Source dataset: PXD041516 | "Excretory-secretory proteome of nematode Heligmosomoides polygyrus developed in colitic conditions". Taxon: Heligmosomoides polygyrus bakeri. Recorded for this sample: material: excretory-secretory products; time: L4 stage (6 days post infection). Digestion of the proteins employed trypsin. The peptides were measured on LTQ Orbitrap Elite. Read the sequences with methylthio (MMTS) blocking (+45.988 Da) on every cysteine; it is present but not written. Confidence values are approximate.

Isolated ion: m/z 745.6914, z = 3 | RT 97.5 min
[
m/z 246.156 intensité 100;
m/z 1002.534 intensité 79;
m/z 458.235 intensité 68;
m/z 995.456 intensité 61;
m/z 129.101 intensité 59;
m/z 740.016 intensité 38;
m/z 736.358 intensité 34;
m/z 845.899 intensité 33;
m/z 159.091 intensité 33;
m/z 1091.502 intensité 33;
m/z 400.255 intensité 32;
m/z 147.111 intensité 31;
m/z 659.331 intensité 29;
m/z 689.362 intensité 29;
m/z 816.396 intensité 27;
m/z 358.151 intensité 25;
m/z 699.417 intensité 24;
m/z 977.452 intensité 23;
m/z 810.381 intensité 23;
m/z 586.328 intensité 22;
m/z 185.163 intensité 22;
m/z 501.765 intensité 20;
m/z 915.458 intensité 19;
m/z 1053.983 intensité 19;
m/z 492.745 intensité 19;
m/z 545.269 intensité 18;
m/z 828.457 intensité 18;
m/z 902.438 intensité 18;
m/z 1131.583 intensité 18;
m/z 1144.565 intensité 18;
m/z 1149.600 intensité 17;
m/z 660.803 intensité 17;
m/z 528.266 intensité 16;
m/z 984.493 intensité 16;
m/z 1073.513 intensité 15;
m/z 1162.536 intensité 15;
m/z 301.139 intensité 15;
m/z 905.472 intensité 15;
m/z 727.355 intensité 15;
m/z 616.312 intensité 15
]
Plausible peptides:
1. KGDMLAAEVSAANCQ(+0.98)LKPDAR - 99%
Modified residues: deamidation on Q15; Elemental formula: C91H155N27O32S3; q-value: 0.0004; Source protein: Cysteine protease inhibitor (CPI, L0HAX6); Location: 90-110; Taxon: Heligmosomoides polygyrus; Observed mass: 2234.052 Da
Assigned peaks:
  246.156 y(2)
  458.235 y(4)
  492.745 b(10)-H2O²⁺
  528.266 b(11)-H2O²⁺
  545.269 b(5)
  586.328 y(5)
  616.312 b(6)
  660.803 y(12)²⁺
  699.417 y(6)
  740.016 parent-NH3³⁺
  810.381 y(15)²⁺
  816.396 b(8)
  828.457 y(7)
  845.899 y(16)²⁺
  902.438 y(17)²⁺
  915.458 b(9)
  977.452 y(8)
  984.493 b(10)-H2O
  995.456 b(19)²⁺
  1053.983 y(20)²⁺
  1073.513 b(11)
  1091.502 y(9)
  1144.565 b(12)
  1162.536 y(10)